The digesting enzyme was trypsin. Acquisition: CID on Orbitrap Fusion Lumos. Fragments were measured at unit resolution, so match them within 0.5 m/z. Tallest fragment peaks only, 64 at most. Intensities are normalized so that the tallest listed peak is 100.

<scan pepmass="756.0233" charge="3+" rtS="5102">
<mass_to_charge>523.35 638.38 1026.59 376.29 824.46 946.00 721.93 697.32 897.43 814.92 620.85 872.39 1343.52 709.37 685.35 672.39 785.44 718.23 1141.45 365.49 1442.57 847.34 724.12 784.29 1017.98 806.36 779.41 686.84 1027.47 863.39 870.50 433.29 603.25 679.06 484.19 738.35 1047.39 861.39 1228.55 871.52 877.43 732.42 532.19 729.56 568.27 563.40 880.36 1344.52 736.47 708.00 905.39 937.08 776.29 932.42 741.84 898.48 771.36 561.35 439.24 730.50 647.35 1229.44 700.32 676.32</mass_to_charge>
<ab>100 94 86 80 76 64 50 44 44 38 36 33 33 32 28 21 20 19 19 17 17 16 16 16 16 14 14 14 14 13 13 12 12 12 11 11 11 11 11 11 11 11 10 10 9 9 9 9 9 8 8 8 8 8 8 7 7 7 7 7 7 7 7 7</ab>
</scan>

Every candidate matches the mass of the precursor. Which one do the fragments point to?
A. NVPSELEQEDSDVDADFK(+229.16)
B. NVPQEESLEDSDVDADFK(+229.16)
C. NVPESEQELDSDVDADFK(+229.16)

B

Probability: 0.99
Annotation:
376.29 y1
439.24 b4
523.35 y2
563.40 y8++
568.27 b5
620.85 y9++
638.38 y3
672.39 b12++
676.32 y10-H2O++
685.35 y10++
697.32 b6
709.37 y4
721.93 b13++
741.84 y11++
779.41 b14++
784.29 b7
785.44 y12++
814.92 b15++
824.46 y5
863.39 b16-H2O++
872.39 b16++
880.36 b8-NH3
897.43 b8
898.48 b8 iso1
905.39 y14-H2O++ or y6-H2O
937.08 b17-H2O++
946.00 b17++
1017.98 y16-H2O++
1141.45 b10
1228.55 b11
1229.44 b11 iso1
1343.52 b12
1344.52 b12 iso1
1442.57 b13